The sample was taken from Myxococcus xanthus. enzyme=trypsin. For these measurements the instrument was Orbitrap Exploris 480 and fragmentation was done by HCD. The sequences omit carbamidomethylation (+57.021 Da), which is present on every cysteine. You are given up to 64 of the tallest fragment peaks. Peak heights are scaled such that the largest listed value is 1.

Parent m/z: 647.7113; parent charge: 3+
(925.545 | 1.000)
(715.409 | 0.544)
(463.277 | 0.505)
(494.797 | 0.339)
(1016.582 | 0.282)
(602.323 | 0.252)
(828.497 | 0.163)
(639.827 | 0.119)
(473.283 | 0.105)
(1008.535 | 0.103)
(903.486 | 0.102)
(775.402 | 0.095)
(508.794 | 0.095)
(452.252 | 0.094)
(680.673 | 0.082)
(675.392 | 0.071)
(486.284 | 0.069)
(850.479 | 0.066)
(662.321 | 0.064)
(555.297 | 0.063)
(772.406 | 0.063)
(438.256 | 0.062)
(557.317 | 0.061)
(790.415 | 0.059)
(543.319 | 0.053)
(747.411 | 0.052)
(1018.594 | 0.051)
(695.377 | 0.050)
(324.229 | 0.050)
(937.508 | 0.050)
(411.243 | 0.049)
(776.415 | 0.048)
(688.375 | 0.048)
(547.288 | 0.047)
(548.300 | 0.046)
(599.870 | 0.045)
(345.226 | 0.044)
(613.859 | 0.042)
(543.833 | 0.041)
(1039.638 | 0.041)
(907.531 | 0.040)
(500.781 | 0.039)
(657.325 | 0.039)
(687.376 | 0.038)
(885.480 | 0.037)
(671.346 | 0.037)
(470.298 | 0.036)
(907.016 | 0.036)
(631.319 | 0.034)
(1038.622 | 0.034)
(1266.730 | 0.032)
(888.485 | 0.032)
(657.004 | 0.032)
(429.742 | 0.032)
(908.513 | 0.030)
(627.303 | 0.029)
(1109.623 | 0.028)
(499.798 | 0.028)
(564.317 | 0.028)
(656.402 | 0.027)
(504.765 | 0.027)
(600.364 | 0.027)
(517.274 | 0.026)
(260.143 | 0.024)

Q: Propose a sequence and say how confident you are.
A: KISSMKDLLPILEQVAR (confidence 0.99)

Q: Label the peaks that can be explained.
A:
y8: 925.545
y6: 715.409
y8^2: 463.277
b9: 1016.582
y5: 602.323
y7: 828.497
y4: 473.283
b8: 903.486
b9^2: 508.794
b8^2: 452.252
b6: 675.392
y15^2: 850.479
b7-H2O: 772.406
b10^2: 557.317
b7: 790.415
internal-LLP: 324.229
b5: 547.288
y3: 345.226
b11^2: 613.859
y8-H2O: 907.531
b8-H2O: 885.480
internal-KDLL: 470.298
y16^2: 907.016
y9: 1038.622
y11: 1266.730
y8-NH3: 908.513
b9-H2O^2: 499.798
internal-MK: 260.143

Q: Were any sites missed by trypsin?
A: Yes, 2: after K1 and K6.

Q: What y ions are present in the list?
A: y3, y4, y5, y6, y7, y8, y9, y11, y15 and y16.

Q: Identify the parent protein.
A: Chaperonin GroEL 2 (groEL2, Q1D2S1), residues 225 to 241.